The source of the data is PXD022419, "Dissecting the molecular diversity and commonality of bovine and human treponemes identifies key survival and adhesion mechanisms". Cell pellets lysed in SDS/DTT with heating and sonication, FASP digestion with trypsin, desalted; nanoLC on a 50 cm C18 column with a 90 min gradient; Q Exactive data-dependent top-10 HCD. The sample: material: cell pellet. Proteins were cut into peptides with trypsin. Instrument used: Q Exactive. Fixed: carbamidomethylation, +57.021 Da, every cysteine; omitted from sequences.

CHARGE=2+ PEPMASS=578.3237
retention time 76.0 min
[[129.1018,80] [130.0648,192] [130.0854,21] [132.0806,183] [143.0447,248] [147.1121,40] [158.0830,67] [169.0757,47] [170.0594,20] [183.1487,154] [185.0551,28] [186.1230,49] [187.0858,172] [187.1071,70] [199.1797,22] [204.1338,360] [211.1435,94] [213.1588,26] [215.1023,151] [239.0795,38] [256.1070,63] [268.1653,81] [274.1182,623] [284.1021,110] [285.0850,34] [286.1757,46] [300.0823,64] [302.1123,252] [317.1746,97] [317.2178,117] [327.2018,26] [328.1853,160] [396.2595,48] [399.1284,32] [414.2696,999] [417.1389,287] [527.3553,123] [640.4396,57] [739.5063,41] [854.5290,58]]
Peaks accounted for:
* 414.2696 = y4
* 274.1182 = a2
* 204.1338 = y2
* 417.1389 = b3
* 302.1123 = b2
* 328.1853 = int. DVL
* 183.1487 = int. IP-28
* 215.1023 = int. DV
* 527.3553 = y5
* 317.2178 = y3
* 284.1021 = b2-18
* 211.1435 = int. IP
* 268.1653 = int. PLG
* 129.1018 = y1-18
* 187.1071 = y2-17
* 854.5290 = y8
* 640.4396 = y6
* 186.1230 = y2-18
* 396.2595 = y4-18
* 739.5063 = y7
* 147.1121 = y1
* 399.1284 = b3-18
* 213.1588 = int. VL
* 130.0854 = y1-17
Peptide: DWDVLIPLGK (99%)
Modifications: none | Molecular formula: C55H86N12O15 | Precursor mass error: -0.6 ppm | Bond coverage: 8 of 9 | From protein: Selenium-dependent molybdenum hydroxylase 1 (HMPREF9195_00863, A0AA87NTT9) | Position in protein: 252-261